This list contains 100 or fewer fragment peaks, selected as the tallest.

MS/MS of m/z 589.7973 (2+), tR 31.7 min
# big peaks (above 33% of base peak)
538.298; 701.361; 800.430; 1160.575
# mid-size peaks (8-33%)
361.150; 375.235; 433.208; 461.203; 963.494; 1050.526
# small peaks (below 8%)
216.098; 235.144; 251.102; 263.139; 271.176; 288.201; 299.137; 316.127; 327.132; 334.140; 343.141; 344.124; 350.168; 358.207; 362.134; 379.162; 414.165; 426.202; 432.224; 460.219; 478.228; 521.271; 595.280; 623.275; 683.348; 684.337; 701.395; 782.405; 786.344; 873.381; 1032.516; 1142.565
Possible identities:
1) QSYVYYSLR - 99%
PTMs: none
Chemical formula: C55H79N13O16
Intensity explained: 74%
Bond coverage: 7 of 8
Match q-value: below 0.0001
Source protein: Aconitate hydratase (acnA, A0A0H3CE29)
Location: 18-26
Protein's organism: Caulobacter vibrioides
Peak assignments: [(288.201, "y2"), (375.235, "y3"), (538.298, "y4"), (701.361, "y5"), (800.430, "y6"), (963.494, "y7"), (1050.526, "y8"), (216.098, "b2"), (379.162, "b3"), (478.228, "b4"), (271.176, "y2-NH3"), (358.207, "y3-NH3"), (521.271, "y4-NH3"), (683.348, "y5-H2O"), (684.337, "y5-NH3"), (1032.516, "y8-H2O"), (361.150, "b3-H2O"), (362.134, "b3-NH3"), (460.219, "b4-H2O"), (461.203, "b4-NH3"), (786.344, "b6-H2O"), (873.381, "b7-H2O"), (235.144, "int. YV-CO"), (251.102, "int. SY"), (263.139, "int. YV"), (299.137, "int. YY-CO"), (327.132, "int. YY"), (414.165, "int. YYS"), (426.202, "int. YVY")]

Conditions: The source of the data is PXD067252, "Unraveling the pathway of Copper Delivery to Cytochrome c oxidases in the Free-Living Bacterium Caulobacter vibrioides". Sampled organism(s): Caulobacter vibrioides NA1000. Sample conditions: strain: NA1000; material: whole cells. Proteins were proteolysed with trypsin. Acquisition was done on timsTOF Pro.